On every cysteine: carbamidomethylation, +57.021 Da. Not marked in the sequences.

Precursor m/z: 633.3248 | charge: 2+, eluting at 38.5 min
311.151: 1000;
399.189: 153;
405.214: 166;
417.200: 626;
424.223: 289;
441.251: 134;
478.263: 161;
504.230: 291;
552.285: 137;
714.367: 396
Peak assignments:
* 417.200 = y4
* 504.230 = y5
* 714.367 = y7
* 424.223 = b3
* 552.285 = b4
* 399.189 = y4-H2O
* 405.214 = int YIQ
Suggested sequence: FYIQPLSPTEA
Est. probability: 90%
Other contenders: none
Modifications: none | Precursor mass error: +0.9 ppm | Intensity explained: 61% | Bonds covered: 4 of 10 | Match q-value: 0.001 | Cleavage: one end was not made by the enzyme

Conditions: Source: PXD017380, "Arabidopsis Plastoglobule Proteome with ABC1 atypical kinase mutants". Material from Arabidopsis thaliana was analysed. Experimental condition: strain: Col-0; time: 2.5 weeks growth; medium: soil, 16 hour photoperiod. The proteins had been digested by trypsin. These spectra were measured on Q Exactive.